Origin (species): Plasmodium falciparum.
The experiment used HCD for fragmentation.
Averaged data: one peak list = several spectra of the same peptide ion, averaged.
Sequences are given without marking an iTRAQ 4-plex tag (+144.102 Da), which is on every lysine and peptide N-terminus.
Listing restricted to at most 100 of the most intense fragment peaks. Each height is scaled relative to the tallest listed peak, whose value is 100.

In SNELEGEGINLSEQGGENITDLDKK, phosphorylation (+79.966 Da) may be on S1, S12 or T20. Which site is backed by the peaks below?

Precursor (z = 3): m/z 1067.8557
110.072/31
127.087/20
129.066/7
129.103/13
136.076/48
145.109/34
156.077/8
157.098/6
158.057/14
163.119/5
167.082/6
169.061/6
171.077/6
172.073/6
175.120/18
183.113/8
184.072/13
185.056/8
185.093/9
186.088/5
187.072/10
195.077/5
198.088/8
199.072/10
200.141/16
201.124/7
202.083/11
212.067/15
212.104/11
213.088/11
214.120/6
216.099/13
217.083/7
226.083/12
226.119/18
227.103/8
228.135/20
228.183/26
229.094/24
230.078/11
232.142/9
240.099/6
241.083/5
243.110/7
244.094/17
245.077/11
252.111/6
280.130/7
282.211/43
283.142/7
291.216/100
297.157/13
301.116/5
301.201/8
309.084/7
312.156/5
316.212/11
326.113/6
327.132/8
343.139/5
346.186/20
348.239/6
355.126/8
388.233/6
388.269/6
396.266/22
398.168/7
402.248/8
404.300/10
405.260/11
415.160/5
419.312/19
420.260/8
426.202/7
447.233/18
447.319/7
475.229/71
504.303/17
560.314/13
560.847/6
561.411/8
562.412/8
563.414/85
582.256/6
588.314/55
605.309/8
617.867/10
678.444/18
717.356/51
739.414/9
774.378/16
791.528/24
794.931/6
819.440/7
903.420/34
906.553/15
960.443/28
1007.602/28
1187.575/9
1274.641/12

The modified residue is S12: SNELEGEGINLS(ph)EQGGENITDLDKK. With the modification on S12 there is a fit to y6++ at 504.303, y8++ at 617.867 and y6 at 1007.602; with it on T20 there is not. A modification at S12 accounts for b3 at 475.229, b4 at 588.314 and b5 at 717.356, whereas one at S1 does not.

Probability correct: 99%
Ions assigned:
* 291.216 = y1
* 563.414 = y2
* 282.211 = y2++
* 678.444 = y3
* 791.528 = y4
* 396.266 = y4++
* 906.553 = y5
* 1007.602 = y6
* 504.303 = y6++
* 560.847 = y7++
* 617.867 = y8++
* 739.414 = y11++
* 232.142 = b1
* 346.186 = b2
* 475.229 = b3
* 588.314 = b4
* 717.356 = b5
* 774.378 = b6
* 903.420 = b7
* 960.443 = b8
* 1187.575 = b10
* 794.931 = y12-NH3++
* 447.233 = a3
* 560.314 = a4
* 169.061 = int(EG-H2O)
* 186.088 = int(QG)
* 187.072 = int(EG)
* 199.072 = int(TD-H2O)
* 200.141 = int(IN-CO)
* 216.099 = int(NE-CO)
* 217.083 = int(TD)
* 226.083 = int(NE-H2O)
* 228.135 = int(IN)
* 243.110 = int(QGG)
* 244.094 = int(NE)
* 301.116 = int(GEN)
* 388.233 = int(DK)
* 145.109 = tag ion